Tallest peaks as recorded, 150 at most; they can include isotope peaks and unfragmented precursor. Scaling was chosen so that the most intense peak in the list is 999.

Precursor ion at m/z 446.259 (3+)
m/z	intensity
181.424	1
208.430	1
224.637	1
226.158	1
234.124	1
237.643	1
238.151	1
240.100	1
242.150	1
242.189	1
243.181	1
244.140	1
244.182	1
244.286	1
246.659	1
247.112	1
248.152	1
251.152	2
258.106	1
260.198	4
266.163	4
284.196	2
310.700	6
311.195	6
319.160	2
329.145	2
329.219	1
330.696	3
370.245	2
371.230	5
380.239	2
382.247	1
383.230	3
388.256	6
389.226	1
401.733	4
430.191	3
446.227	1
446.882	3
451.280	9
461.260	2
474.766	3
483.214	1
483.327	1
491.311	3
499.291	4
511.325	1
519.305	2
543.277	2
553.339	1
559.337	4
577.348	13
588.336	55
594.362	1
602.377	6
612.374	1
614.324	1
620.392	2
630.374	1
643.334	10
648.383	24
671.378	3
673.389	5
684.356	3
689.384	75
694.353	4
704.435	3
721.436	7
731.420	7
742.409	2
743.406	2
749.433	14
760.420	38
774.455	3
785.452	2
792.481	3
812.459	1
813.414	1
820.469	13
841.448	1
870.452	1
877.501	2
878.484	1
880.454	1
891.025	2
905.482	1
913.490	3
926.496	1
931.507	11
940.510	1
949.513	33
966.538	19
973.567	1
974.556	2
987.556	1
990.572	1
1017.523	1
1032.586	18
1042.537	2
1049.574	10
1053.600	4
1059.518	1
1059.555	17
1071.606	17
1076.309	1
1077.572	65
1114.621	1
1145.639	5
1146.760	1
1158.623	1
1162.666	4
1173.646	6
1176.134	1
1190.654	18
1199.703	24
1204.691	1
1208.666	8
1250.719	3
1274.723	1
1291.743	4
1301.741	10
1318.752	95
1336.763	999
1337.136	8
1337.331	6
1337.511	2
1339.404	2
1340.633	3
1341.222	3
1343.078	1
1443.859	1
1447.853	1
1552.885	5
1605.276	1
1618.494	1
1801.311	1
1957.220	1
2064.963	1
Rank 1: HKPK(hib)ATAEQLK
ID confidence: moderate, 70%
Could also be: HK(hib)PKATAEQLK - very weak, 10%
The fragments leave the site open.
Organism: Mus musculus
Peak annotations (top candidate):
* 248.152 = b2-H2O
* 260.198 = y2
* 266.163 = b2
* 329.145 = AEQ internal
* 370.245 = y3-H2O
* 371.230 = y3-NH3
* 383.230 = PK(hib)A internal
* 388.256 = y3
* 401.733 = b7-H2O²⁺
* 430.191 = TAEQ internal
* 499.291 = y4-H2O
* 511.325 = KPK(hib)A internal
* 559.337 = b4-H2O
* 577.348 = b4
* 588.336 = y5
* 620.392 = a5
* 630.374 = b5-H2O
* 648.383 = b5
* 671.378 = y6-H2O
* 684.356 = PK(hib)ATAE internal
* 689.384 = y6
* 721.436 = a6
* 731.420 = b6-H2O
* 742.409 = y7-H2O
* 749.433 = b6
* 760.420 = y7
* 820.469 = b7
* 931.507 = b8-H2O
* 949.513 = b8
* 974.556 = y8
* 1049.574 = a9
* 1053.600 = y9-H2O
* 1059.555 = b9-H2O
* 1071.606 = y9
* 1077.572 = b9
* 1162.666 = a10
* 1190.654 = b10
* 1199.703 = y10
* 1336.763 = prec

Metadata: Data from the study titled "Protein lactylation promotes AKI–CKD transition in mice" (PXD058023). Taxonomy: Mus musculus. Conditions of this sample: material: kidney. The protease used was trypsin. Recorded on timsTOF Pro. Charge deconvolution was applied to those fragments whose charge was readable.